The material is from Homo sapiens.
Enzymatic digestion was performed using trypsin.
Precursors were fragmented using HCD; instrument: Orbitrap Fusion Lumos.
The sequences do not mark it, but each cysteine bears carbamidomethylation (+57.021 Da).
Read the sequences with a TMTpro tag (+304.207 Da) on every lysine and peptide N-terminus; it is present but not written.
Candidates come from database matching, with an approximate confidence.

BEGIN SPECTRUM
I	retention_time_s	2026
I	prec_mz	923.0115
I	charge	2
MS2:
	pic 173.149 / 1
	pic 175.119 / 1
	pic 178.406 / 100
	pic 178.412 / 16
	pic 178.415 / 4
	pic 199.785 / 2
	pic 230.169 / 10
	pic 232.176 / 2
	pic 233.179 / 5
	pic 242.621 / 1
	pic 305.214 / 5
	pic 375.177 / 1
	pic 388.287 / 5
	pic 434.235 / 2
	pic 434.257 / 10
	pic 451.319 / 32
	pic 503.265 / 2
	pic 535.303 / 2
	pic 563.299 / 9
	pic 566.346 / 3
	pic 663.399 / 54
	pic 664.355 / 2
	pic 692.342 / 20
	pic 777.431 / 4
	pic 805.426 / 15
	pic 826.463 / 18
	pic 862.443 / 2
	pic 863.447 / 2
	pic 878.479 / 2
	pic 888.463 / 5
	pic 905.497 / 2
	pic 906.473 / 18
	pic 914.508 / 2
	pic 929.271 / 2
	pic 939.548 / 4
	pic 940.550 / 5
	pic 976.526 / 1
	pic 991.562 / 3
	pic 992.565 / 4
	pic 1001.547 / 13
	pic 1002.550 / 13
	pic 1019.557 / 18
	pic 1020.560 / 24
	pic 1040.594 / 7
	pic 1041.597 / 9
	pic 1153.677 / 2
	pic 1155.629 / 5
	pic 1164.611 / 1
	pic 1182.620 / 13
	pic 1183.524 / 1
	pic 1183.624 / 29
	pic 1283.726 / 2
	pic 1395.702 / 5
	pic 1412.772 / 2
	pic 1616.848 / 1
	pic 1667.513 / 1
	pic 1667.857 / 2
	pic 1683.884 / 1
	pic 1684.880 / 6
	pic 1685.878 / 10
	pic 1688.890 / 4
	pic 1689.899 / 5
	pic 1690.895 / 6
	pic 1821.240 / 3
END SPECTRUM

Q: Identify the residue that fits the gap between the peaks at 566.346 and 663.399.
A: That is a gap of 97.053, so it matches proline (P) (residue mass 97.053).

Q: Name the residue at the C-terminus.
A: Lysine (K).

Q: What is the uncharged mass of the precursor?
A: 1844.008 Da, obtained as 2 × (m/z − 1.00728).

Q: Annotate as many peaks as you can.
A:
- y1, 451.319
- y2, 566.346
- y3, 663.399
- y4, 826.463
- y5, 939.548
- y6, 1040.594
- y7, 1153.677
- b1, 434.257
- b2, 563.299
- b3, 692.342
- b4, 805.426
- b5, 906.473
- b6, 1019.557
- b7, 1182.620
- b5-18, 888.463
- b6-18, 1001.547
- b7-18, 1164.611
- a2, 535.303
- a4, 777.431
- a5, 878.479
- a6, 991.562
- intact tag, 305.214
- b6-18 iso1, 1002.550
- y6 iso1, 1041.597

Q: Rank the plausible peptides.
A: EEEITLYPDK
Reliability: 99%

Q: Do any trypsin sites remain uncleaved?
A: Zero missed sites.